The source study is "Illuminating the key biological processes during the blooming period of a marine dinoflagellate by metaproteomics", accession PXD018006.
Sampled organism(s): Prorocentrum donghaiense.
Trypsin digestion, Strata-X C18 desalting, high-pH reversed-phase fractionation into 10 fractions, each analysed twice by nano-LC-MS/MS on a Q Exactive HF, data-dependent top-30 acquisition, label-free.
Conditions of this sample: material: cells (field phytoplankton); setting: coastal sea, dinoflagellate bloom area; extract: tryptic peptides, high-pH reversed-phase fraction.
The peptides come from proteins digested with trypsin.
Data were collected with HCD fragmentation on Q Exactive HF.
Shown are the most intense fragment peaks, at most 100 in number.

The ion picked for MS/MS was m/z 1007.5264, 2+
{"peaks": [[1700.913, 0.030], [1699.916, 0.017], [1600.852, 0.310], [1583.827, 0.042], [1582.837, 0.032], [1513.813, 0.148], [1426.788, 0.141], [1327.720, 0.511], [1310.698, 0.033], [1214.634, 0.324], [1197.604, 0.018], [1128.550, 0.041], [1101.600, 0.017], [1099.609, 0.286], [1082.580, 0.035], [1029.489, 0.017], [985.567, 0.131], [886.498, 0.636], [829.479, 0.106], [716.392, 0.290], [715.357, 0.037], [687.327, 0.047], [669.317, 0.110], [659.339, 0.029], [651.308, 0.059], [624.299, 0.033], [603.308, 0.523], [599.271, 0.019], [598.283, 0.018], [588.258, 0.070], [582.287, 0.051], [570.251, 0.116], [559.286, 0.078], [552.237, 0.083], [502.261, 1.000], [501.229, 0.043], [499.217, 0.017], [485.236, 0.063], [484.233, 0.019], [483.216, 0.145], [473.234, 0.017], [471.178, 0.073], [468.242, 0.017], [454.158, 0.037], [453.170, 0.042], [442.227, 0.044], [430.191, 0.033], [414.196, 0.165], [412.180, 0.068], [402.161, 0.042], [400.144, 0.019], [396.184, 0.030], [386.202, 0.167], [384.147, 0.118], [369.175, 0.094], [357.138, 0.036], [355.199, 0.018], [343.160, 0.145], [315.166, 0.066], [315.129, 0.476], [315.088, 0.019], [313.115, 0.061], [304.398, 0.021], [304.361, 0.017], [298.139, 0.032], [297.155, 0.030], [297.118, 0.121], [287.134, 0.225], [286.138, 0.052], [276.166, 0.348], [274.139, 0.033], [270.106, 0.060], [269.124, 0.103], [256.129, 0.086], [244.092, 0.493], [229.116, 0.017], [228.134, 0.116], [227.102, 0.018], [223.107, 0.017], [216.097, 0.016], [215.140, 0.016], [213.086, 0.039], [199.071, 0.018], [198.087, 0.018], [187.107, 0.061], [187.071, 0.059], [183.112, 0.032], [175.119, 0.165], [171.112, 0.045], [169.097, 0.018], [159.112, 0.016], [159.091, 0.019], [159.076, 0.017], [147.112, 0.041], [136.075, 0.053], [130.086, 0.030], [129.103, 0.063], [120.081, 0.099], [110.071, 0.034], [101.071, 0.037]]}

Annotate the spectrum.
| m/z | ion |
|---|---|
| 159.08 | a(2) |
| 159.11 | internal VS-CO |
| 169.10 | internal VS-H2O |
| 171.11 | internal AV |
| 175.12 | y(1) |
| 187.07 | b(2) |
| 187.11 | internal VS |
| 215.14 | internal LT |
| 216.10 | a(3) |
| 227.10 | internal PE |
| 228.13 | internal GAV |
| 229.12 | internal LD |
| 244.09 | b(3) |
| 256.13 | internal VSS-H2O |
| 274.14 | internal VSS |
| 276.17 | y(2) |
| 287.13 | a(4) |
| 297.12 | b(4)-H2O |
| 315.13 | b(4) |
| 315.17 | internal GAVS |
| 343.16 | internal LDN |
| 386.20 | a(5) |
| 396.18 | b(5)-H2O |
| 414.20 | b(5) |
| 442.23 | internal VLDN |
| 473.23 | a(6) |
| 483.22 | b(6)-H2O |
| 485.24 | y(4)-NH3 |
| 501.23 | b(6) |
| 502.26 | y(4) |
| 570.25 | b(7)-H2O |
| 588.26 | b(7) |
| 603.31 | y(5) |
| 659.34 | a(8) |
| 669.32 | b(8)-H2O |
| 687.33 | b(8) |
| 716.39 | y(6) |
| 829.48 | y(7) |
| 886.50 | y(8) |
| 985.57 | y(9) |
| 1029.49 | b(11) |
| 1082.58 | y(10)-NH3 |
| 1099.61 | y(10) |
| 1128.55 | b(12) |
| 1197.60 | y(11)-NH3 |
| 1214.63 | y(11) |
| 1310.70 | y(12)-NH3 |
| 1327.72 | y(12) |
| 1426.79 | y(13) |
| 1513.81 | y(14) |
| 1582.84 | y(15)-H2O |
| 1583.83 | y(15)-NH3 |
| 1600.85 | y(15) |
| 1699.92 | y(16) |
| 1700.91 | y(16) M+1 |

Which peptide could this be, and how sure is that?
ADGAVSSVLDNVGLLTPETR (confidence 0.99)

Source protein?
TPM domain-containing protein (PCOR1329_LOCUS84138, A0ABN9YBI2, Prorocentrum cordatum), residues 17 to 36.